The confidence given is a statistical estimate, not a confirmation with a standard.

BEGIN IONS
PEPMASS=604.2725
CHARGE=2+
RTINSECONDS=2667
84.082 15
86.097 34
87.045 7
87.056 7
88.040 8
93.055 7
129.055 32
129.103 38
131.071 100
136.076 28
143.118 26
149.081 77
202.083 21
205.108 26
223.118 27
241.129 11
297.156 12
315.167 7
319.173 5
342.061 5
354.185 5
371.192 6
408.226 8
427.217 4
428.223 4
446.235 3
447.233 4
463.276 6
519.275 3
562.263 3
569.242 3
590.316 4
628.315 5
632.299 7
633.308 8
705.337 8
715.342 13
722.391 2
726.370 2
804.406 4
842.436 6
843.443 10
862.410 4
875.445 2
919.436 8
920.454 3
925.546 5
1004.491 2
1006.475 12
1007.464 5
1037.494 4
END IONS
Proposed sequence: NSSGFSGYFNK
Match confidence: near certain, 99%
Molecular formula: C54H74N14O18
Monoisotopic mass: 1206.5306 Da
Precursor error: -0.1 ppm
Matched intensity: 24%
Cleavages seen: 6 of 10
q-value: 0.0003
Observed mass: 1206.530 Da
Residues whose order the peaks leave open: N1-S2, G7-Y8, F9-K11
Peak assignments:
84.082 → imm. K-17
87.056 → a1
129.103 → y1-18
136.076 → imm. Y
202.083 → b2
408.226 → y3
628.315 → y5
715.342 → y6
862.410 → y7
919.436 → y8
1006.475 → y9

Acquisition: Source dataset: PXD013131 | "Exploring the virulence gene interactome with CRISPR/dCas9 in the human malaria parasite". Sample origin: Plasmodium falciparum 3D7. Sample details: strain: 3D7. Digestion protease: trypsin. The measurements used Q Exactive HF-X as the mass spectrometer and HCD for fragmentation.